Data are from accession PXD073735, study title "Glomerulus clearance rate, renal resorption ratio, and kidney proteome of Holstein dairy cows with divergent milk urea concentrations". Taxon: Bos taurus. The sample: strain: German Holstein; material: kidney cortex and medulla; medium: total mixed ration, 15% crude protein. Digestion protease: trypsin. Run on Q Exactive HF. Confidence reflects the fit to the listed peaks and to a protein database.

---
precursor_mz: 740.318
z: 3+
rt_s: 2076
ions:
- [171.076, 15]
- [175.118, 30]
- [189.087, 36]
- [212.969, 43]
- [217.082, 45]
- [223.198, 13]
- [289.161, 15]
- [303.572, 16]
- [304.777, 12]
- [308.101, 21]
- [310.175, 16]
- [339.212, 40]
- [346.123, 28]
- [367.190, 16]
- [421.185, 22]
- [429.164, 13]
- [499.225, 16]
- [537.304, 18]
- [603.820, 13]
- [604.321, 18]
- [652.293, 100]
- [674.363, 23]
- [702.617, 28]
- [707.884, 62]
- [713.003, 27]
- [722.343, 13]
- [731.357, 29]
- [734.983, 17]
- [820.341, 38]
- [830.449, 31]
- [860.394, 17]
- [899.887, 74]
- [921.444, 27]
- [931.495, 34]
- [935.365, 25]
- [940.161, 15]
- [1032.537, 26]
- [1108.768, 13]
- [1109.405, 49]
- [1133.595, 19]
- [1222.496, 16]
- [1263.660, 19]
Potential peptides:
  LC(+47.98)RPDQVHIC(+71.04)DGSEEENR (confidence 0.40)
Measured neutral mass: 2217.932 Da
Fragment ions: 175.12 [y1]; 289.16 [y2]; 346.12 [int SEE]; 421.19 [b3]; 499.23 [b8^2+]; 652.29 [y16^3+]; 820.34 [y7]; 860.39 [b7]; 899.89 [y15^2+]; 935.37 [y8]; 1109.41 [y9]; 1222.50 [y10]